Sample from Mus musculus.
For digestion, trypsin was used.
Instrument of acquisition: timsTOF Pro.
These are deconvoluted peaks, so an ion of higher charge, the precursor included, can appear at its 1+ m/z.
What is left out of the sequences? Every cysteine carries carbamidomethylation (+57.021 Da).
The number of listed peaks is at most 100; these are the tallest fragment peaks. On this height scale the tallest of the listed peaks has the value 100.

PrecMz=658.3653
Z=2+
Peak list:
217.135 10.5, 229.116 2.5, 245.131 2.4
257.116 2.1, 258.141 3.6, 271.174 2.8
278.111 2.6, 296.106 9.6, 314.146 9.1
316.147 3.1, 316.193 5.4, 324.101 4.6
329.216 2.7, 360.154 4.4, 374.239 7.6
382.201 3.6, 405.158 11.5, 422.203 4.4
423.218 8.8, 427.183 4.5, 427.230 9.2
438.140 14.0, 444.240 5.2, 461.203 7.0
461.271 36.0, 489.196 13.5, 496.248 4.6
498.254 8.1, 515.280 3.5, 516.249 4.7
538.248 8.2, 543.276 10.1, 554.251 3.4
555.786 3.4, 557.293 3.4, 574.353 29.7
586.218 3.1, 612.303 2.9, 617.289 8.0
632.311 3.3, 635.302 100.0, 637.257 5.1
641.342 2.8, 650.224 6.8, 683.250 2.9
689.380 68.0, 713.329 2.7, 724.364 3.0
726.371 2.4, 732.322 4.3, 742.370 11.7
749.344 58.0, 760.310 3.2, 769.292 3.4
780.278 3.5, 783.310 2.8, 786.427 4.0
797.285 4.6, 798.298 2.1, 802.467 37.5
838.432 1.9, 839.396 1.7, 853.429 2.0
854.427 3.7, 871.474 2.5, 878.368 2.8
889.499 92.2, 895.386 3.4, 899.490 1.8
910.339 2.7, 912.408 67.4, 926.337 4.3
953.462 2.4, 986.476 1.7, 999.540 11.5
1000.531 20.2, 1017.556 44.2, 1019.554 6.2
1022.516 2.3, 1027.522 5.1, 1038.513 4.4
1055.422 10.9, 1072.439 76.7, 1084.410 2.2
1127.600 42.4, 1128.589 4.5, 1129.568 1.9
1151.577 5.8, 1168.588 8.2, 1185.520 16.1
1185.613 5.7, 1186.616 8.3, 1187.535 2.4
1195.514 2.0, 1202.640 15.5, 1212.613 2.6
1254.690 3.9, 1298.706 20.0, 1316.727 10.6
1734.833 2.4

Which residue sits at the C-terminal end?
K, lysine.

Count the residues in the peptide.
Number of residues: 12.

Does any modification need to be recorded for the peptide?
No, none to report.

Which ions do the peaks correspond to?
374.239 (y3); 461.271 (y4); 574.353 (y5); 689.380 (y6); 802.467 (y7); 889.499 (y8); 1017.556 (y9); 1202.640 (y11); 427.230 (b4); 742.370 (b7); 444.240 (y4-17); 999.540 (y9-18); 1000.531 (y9-17); 1127.600 (y10-18); 1128.589 (y10-17); 1185.613 (y11-17); 496.248 (b5-18); 724.364 (b7-18); 838.432 (b8-17); 1038.513 (b10-18); 271.174 (a3); 229.116 (int ID); 314.146 (int GQQ); 316.147 (int SID); 1186.616 (y11-17 isotope)

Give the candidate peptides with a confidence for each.
LGQQSIDISNIK 0.99